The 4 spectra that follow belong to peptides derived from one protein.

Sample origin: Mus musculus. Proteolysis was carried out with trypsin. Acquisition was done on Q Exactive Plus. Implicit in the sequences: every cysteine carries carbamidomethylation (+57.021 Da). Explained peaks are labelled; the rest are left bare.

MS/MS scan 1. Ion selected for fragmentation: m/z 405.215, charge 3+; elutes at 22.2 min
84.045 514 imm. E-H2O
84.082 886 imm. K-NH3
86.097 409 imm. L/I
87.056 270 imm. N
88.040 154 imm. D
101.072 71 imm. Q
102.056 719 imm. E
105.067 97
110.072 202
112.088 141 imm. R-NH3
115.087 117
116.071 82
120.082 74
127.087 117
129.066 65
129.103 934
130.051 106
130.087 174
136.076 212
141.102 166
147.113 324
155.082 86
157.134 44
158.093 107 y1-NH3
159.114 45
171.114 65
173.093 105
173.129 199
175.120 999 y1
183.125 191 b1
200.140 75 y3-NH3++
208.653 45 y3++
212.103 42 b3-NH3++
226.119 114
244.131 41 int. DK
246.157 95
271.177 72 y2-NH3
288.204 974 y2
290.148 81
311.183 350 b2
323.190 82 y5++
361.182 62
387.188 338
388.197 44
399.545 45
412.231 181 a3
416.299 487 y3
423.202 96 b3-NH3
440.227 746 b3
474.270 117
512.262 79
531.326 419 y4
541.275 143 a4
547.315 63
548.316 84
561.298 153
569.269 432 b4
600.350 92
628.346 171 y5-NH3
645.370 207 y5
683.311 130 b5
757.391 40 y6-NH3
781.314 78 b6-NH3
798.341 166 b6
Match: [Delta:H(2)C(2)]-RQEENDKLR
Conf.: highly likely, 90%
Lower-ranked matches: n/a

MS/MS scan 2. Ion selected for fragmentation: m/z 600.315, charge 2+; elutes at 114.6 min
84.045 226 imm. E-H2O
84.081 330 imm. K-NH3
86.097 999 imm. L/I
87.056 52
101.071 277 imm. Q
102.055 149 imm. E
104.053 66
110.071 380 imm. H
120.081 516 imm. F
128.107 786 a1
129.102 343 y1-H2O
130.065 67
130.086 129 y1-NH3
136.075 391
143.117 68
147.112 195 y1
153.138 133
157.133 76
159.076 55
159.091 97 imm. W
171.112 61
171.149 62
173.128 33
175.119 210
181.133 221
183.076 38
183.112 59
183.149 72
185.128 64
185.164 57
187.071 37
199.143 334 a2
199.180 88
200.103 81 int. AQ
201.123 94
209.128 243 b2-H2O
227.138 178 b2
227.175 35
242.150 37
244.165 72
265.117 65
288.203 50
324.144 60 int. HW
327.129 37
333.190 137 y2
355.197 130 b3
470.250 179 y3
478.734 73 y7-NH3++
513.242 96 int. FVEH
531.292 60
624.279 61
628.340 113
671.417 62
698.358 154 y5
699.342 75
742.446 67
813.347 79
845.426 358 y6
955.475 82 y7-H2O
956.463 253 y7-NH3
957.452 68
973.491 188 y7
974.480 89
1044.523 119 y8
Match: [Acetyl]-LAQFVEHWK
Conf.: highly likely, 85%
Lower-ranked matches: other - less likely, 15%

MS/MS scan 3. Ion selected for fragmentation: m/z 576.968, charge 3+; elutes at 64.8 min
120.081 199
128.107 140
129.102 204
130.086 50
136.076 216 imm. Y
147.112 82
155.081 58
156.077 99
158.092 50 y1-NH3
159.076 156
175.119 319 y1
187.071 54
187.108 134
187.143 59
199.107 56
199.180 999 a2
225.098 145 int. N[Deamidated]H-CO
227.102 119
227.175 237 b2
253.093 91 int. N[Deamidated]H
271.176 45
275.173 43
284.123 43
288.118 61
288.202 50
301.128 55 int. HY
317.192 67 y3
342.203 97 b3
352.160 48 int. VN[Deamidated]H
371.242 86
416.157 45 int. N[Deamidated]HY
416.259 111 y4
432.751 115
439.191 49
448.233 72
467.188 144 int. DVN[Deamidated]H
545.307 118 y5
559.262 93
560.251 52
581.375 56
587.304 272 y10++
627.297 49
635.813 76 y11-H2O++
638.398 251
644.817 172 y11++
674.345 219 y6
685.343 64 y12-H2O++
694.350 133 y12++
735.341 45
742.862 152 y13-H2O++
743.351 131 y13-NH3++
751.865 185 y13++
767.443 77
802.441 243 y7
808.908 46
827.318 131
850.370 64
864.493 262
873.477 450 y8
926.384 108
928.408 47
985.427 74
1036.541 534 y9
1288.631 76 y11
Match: LIDVN[Deamidated]HYAKEEVAAR
Conf.: almost certain, 99%
Lower-ranked matches: n/a

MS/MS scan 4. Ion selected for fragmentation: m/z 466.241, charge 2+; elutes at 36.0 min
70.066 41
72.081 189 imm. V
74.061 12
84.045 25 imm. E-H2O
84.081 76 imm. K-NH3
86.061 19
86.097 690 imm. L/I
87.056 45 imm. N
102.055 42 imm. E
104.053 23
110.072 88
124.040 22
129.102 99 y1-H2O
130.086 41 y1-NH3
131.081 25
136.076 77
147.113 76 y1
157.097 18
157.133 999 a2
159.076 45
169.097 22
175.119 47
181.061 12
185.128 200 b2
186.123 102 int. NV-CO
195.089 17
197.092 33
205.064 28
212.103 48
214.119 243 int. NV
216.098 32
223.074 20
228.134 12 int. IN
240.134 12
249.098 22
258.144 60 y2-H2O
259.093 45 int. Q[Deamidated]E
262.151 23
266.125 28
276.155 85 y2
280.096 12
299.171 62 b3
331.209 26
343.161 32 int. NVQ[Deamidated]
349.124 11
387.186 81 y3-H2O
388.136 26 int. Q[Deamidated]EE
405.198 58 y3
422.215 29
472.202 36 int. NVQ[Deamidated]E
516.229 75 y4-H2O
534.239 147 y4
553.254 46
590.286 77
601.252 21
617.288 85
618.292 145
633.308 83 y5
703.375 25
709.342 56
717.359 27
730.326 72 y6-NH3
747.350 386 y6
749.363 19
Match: AINVQ[Deamidated]EEK
Conf.: almost certain, 99%
Lower-ranked matches: n/a

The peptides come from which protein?
Spectrin alpha chain, non-erythrocytic 1 (Sptan1, P16546).